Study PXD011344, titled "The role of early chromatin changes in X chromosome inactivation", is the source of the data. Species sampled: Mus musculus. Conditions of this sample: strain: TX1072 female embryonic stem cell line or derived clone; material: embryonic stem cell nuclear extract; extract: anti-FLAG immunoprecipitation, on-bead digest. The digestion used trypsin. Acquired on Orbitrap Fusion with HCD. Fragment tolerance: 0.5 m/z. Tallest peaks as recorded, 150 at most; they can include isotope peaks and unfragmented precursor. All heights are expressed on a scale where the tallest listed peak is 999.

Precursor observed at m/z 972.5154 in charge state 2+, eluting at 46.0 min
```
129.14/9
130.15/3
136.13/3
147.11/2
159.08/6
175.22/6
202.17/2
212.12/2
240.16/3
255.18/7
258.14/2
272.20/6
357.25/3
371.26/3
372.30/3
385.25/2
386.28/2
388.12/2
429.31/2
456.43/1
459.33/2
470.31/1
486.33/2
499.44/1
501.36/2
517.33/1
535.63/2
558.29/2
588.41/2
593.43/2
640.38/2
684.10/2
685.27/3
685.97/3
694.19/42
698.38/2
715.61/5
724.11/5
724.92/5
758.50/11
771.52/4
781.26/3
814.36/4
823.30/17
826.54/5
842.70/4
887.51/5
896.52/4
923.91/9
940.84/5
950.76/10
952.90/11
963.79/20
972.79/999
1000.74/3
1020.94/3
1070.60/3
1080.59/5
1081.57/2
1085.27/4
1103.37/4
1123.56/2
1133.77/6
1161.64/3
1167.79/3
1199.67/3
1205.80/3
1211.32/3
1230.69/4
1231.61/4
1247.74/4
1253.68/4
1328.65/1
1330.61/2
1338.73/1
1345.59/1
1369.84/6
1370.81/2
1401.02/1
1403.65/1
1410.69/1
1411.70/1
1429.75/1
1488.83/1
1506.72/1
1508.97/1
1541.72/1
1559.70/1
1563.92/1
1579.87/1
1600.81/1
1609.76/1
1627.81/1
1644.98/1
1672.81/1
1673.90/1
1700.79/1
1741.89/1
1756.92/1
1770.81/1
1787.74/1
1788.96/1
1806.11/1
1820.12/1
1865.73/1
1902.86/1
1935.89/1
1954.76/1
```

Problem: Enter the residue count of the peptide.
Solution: It contains 17 residues.

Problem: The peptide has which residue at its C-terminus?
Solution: Arginine, written R.

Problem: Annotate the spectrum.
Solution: 175.22 -> y1 +R | 385.25 -> y3 +LP | 486.33 -> y4 +T | 1133.77 -> y10 | 694.19 -> y12++ +PR | 758.50 -> y13++ +E | 823.30 -> y14++ +E | 887.51 -> y15++ +E | 429.31 -> b4 | 558.29 -> b5 +E | 1080.59 -> b10 | 1167.79 -> b11 +S | 1330.61 -> b12 +Y | 255.18 -> y2-NH3 | 1369.84 -> y12-NH3 | 963.79 -> p-H2O++ | 136.13 -> Imm-Y | 1081.57 -> b10 isotope | 1370.81 -> y12-NH3 isotope

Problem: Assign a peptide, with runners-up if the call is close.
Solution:
- GLEEEPRGVISYQTLPR - high, 99%

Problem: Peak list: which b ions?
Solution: b4, b5, b10, b11 and b12.

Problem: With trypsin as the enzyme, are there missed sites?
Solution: Yes, 1; the enzyme did not cut after R7.

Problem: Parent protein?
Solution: Pleckstrin homology domain containing, family A member 5 (Plekha5, E9Q6H8), residues 432 to 448.